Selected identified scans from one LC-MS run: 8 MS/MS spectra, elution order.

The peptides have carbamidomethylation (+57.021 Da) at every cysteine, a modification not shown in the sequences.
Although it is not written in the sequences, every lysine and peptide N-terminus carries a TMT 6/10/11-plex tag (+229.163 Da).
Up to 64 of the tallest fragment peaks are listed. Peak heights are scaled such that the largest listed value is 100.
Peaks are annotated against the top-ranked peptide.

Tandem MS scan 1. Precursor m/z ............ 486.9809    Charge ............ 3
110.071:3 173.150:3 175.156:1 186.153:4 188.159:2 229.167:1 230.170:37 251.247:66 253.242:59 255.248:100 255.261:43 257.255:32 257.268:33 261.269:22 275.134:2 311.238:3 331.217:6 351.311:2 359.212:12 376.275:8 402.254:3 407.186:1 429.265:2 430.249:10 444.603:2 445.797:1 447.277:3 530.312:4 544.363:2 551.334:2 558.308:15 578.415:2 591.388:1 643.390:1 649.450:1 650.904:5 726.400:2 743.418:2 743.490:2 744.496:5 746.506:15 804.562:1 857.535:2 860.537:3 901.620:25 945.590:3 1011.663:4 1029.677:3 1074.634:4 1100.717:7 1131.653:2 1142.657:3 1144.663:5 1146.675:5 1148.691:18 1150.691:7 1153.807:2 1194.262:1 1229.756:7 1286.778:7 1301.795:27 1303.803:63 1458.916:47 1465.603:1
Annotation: parent at 1458.916 | cleaved tag at 230.170 | y4 at 901.620 | b3 at 558.308 | b1 at 359.212 | b2 at 430.249 | y1 at 376.275 | y6 at 1100.717 | a1 at 331.217 | a3 at 530.312 | a2 at 402.254 | y5 at 1029.677 | b5 at 726.400 | y3 at 804.562
Leading candidate: EAQPAKK [90%]

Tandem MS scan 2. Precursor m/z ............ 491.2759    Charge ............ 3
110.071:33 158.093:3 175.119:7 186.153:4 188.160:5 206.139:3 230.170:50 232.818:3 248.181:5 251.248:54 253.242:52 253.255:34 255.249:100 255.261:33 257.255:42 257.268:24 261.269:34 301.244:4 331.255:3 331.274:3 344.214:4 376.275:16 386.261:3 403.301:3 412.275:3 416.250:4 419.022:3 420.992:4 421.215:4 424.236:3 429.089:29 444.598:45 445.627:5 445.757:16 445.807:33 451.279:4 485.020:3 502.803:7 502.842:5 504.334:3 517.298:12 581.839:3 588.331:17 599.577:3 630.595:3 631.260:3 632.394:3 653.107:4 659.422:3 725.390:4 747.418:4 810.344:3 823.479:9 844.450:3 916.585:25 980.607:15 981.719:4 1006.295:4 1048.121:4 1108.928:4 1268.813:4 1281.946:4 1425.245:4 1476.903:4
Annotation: cleaved tag at 230.170 | H immonium at 110.071 | b3 at 588.331 | y1 at 376.275 | b2 at 517.298 | b4 at 725.390 | y4 at 747.418 | b1 at 416.250 | y2 at 504.334 | y3 at 632.394
Leading candidate: WTAHDQQK [90%]

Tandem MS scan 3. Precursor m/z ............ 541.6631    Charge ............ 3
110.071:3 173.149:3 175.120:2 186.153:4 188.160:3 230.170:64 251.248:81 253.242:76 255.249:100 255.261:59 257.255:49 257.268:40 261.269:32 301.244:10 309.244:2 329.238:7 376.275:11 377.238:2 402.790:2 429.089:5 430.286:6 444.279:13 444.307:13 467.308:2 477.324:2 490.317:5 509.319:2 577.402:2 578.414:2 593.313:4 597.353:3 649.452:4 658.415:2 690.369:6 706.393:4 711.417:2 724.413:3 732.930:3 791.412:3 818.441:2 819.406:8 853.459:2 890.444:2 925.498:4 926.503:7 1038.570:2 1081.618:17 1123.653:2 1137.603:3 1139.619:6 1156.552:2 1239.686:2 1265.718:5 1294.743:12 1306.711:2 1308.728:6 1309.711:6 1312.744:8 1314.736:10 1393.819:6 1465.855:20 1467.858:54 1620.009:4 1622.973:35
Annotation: cleaved tag at 230.170 | parent at 1622.973 | y7 at 1294.743 | y1 at 376.275 | a1 at 301.244 | b5 at 819.406 | b1 at 329.238 | b2 at 430.286 | b4 at 690.369 | a5 at 791.412 | y6^2 at 597.353 | y3^2 at 402.790 | y4^2 at 467.308 | b6 at 890.444
Leading candidate: VTMEEAKK [90%]

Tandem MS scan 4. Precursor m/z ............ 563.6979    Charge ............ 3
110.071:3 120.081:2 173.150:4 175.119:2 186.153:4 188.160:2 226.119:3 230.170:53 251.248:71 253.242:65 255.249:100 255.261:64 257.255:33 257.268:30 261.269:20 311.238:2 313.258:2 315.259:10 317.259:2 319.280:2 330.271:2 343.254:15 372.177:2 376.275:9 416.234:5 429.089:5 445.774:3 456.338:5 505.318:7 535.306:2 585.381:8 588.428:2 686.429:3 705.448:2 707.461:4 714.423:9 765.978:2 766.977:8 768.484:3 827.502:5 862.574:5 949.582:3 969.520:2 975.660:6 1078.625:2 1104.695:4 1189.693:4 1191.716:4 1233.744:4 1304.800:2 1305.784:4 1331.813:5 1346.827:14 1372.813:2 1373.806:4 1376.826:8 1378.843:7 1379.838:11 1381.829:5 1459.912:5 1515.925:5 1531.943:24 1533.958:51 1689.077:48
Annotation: cleaved tag at 230.170 | parent at 1689.077 | b1 at 343.254 | y7 at 1346.827 | a1 at 315.259 | y1 at 376.275 | b4 at 714.423 | b3 at 585.381 | y2 at 505.318 | y4 at 975.660 | y3 at 862.574 | b5 at 827.502 | b2 at 456.338 | y6 at 1233.744 | y5 at 1104.695 | a4 at 686.429
Leading candidate: IIEELKEK [90%]

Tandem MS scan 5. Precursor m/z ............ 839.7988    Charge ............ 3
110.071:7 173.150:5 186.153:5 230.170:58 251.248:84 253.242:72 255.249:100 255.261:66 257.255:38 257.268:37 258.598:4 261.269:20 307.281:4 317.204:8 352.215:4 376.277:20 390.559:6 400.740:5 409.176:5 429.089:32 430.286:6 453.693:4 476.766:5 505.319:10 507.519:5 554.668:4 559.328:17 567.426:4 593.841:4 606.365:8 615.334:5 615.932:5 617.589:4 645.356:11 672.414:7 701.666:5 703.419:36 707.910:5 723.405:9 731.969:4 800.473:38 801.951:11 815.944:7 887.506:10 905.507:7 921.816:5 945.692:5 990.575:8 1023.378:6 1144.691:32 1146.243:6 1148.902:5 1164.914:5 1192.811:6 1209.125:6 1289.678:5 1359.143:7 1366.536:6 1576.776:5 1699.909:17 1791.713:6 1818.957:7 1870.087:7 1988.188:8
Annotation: cleaved tag at 230.170 | y5 at 800.473 | y4 at 703.419 | b6 at 1144.691 | y1 at 376.277 | b3 at 559.328 | b11-H2O at 1699.909 | y2 at 505.319 | y6 at 887.506 | b8^2 at 723.405 | y3 at 606.365 | b1 at 317.204 | b4 at 672.414 | b10^2 at 815.944 | b2 at 430.286 | y5^2 at 400.740 | y4^2 at 352.215
Leading candidate: SLELKDWDGQSPPTEK [99%]

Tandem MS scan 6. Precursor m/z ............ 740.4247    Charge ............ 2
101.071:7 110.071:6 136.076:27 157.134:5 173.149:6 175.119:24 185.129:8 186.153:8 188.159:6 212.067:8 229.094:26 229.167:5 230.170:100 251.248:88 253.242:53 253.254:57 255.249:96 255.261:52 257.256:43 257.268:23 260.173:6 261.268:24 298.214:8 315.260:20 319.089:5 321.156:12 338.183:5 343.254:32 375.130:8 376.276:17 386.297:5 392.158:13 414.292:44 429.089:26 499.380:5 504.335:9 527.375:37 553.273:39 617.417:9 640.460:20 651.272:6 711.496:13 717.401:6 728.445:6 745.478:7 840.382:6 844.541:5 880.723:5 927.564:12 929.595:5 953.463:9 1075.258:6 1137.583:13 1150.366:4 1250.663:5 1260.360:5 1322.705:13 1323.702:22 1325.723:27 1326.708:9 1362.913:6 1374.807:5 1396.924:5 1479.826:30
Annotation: cleaved tag at 230.170 | b2 at 414.292 | y4 at 553.273 | b3 at 527.375 | b1 at 343.254 | Y immonium at 136.076 | y1 at 175.119 | b4 at 640.460 | a1 at 315.260 | y10 at 1137.583 | b5 at 711.496 | b7 at 927.564 | y2-NH3 at 321.156 | y8 at 953.463 | internal-AII at 298.214 | Q immonium at 101.071 | y7 at 840.382 | y5-NH3 at 651.272 | y2 at 338.183 | a3 at 499.380 | a2 at 386.297
Leading candidate: LAIIATDQSYR [99%]

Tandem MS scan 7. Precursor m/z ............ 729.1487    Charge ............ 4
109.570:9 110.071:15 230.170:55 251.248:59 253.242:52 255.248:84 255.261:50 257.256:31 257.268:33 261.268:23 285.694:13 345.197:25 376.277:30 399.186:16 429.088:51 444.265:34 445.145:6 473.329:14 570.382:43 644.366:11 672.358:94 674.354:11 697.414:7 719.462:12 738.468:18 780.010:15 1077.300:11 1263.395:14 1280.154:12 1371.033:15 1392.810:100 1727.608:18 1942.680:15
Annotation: b4 at 672.358 | cleaved tag at 230.170 | y3 at 570.382 | b2 at 444.265 | y1 at 376.277 | b1 at 345.197 | y5 at 738.468 | internal-PSVD at 399.186 | y2 at 473.329 | y3^2 at 285.694 | a4 at 644.366
Leading candidate: DVPMPSVDSVTDVCSKPAPPK [90%]

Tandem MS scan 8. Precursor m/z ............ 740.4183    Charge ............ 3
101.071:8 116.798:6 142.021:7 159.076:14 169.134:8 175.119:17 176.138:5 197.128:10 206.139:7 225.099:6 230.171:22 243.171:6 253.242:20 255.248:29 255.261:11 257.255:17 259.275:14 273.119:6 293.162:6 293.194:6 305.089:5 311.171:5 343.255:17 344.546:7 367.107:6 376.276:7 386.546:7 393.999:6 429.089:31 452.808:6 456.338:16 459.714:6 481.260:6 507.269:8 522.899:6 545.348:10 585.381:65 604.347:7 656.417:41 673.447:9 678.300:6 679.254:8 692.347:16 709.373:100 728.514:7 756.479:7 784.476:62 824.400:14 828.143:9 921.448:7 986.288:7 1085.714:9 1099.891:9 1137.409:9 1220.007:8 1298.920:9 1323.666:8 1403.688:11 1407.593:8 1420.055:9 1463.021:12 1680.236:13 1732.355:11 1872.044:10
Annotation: y6 at 709.373 | b3 at 585.381 | b5 at 784.476 | b4 at 656.417 | cleaved tag at 230.171 | b1 at 343.255 | y1 at 175.119 | b2 at 456.338 | y6-NH3 at 692.347 | internal-GT at 159.076 | y7 at 824.400 | internal-PV at 197.128 | Q immonium at 101.071 | internal-PV-CO at 169.134 | a5 at 756.479 | internal-SH at 225.099 | internal-GTGG at 273.119 | internal-PVN at 311.171
Leading candidate: ILEAQLGTGGIIDPVNSHR [90%]

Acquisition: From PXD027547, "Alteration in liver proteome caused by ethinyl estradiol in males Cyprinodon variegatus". Organism(s): Cyprinodon variegatus. Sample conditions: run type: fraction series; material: liver; sex: male; TMT mix: 5 ethinyl estradiol 100 ng/L pools and 5 solvent control (DMSO) pools; time: 7 days exposure. The proteins had been digested by trypsin. Run on LTQ Orbitrap Elite.